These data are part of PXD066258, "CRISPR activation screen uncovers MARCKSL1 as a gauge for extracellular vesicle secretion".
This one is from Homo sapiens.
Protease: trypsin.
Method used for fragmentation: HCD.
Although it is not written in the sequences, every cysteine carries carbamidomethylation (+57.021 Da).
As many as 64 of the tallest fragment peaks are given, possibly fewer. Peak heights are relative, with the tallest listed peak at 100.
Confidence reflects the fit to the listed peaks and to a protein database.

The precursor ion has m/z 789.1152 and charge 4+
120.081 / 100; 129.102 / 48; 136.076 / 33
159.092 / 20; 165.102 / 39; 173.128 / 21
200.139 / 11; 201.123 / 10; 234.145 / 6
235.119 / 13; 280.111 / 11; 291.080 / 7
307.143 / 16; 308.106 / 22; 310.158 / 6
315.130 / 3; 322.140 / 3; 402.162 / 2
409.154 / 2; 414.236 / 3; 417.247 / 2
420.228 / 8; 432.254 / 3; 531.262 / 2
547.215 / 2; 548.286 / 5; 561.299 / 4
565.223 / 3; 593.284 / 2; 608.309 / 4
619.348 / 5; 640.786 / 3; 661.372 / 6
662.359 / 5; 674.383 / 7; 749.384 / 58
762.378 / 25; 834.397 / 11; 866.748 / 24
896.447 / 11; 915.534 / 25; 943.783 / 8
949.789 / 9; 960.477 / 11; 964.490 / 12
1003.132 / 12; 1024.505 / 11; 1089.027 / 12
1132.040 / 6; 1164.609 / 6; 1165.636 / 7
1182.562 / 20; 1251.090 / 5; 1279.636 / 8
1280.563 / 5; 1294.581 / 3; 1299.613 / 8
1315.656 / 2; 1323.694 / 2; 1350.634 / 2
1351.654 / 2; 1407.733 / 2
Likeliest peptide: FCFTPHTEEGCLSERAALQEELQLCK (confidence 90%)
Modifications: only the fixed ones
Chemical formula: C134H209N37O45S3
Calculated monoisotopic mass: 3152.4365 Da
Protein: Fatty acid synthase (FASN, P49327)
Location: 1117-1142
Neutral mass: 3152.432 Da
Residues the ladder does not order: F1-C2, F3-T4, E8-E21, C25-K26
Fragment matches: 120.08 is imm. F, 129.10 is y1-H2O, 280.11 is a2, 307.14 is y2, 308.11 is b2, 409.15 is int(CFT), 420.23 is y3, 531.26 is y4-NH3, 548.29 is y4, 661.37 is y5, 834.40 is y21^3, 866.75 is y22^3, 1132.04 is y19^2, 1182.56 is y20^2, 1251.09 is y21^2, 1294.58 is b22-H2O^2, 1299.61 is y22^2